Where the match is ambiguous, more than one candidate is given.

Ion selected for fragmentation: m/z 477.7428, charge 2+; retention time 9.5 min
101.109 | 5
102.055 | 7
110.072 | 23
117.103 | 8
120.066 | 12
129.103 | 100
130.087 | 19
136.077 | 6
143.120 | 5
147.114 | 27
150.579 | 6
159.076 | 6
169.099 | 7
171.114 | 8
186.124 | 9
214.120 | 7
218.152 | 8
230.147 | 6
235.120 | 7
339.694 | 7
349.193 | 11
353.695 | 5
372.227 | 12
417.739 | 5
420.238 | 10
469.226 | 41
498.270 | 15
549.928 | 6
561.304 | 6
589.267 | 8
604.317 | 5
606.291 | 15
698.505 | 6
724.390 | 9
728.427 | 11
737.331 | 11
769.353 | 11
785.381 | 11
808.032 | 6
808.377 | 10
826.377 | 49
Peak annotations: y1 = 147.114; y2 = 218.152; y6 = 769.353; y7 = 826.377; b2 = 186.124; b3 = 349.193; b5 = 606.291; b6 = 737.331; b7 = 808.377; y1-H2O = 129.103; y1-NH3 = 130.087; b2-NH3 = 169.099; b5-NH3 = 589.267; a1 = 101.109; prec-NH3(2+) = 469.226; imm(E) = 102.055; imm(Y) = 136.077
Best match: KGYQEMAK (firm)
Modified residues: none
Calculated mass: 953.4641 Da
Mass error: +7.3 ppm
Backbone bonds with an ion: 6 of 7
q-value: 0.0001
Protein: Transcriptional regulator, CopG family (SAMN02745219_02642, A0A1M6JLG6)
Order taken from the database: Q4-E5

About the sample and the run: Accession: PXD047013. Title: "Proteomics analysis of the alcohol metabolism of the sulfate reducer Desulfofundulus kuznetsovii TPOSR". Species of origin: Desulfofundulus sp. TPOSR. Sample details: strain: TPOSR (DSM 110707); genome: GCF_011393055.1; material: cells; treatment: lactate (20 mM) as electron donor; time: mid-exponential phase. Cleavage enzyme: trypsin. Spectra from Orbitrap Exploris 480, fragmentation method HCD.